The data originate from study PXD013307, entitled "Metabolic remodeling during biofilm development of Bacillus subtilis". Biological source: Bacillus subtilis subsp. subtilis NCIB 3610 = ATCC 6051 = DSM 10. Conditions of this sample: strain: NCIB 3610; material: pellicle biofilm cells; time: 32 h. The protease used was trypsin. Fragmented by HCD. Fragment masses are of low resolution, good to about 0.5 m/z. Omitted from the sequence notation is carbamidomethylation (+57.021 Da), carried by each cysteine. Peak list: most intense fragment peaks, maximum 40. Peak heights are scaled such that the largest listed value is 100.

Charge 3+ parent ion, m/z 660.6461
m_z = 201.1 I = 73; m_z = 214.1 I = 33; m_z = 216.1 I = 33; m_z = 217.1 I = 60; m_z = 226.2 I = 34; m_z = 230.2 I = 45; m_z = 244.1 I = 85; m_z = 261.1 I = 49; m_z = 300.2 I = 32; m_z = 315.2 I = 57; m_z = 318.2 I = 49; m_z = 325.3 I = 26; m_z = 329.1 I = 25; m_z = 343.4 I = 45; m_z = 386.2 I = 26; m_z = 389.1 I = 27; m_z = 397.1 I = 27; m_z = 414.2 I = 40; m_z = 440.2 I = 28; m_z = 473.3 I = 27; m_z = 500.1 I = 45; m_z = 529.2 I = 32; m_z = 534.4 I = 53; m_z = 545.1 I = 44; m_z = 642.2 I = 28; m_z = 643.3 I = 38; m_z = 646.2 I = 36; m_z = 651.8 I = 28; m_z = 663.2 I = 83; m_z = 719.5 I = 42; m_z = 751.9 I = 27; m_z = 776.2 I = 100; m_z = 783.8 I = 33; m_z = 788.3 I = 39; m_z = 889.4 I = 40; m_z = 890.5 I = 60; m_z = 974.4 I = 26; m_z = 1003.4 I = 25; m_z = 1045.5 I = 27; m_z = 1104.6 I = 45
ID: TVNVEGGMM(+15.99)AWEGETKPK (50%); TVNVEGGM(+15.99)MAWEGETKPK (45%)
Too few site-determining ions to place the modification firmly.
Species: Bacillus subtilis
Observed mass: 1978.916 Da
Peak labels (best match):
244.1: y(2)
473.3: y(4)
974.4: y(8)
1045.5: y(9)
719.5: y(13)(2+)
783.8: y(14)(2+)
890.5: y(16)(2+)
201.1: b(2)
315.2: b(3)
414.2: b(4)
329.1: b(7)(2+)
642.2: y(6)-NH3
397.1: b(4)-NH3
788.3: b(8) or y(7)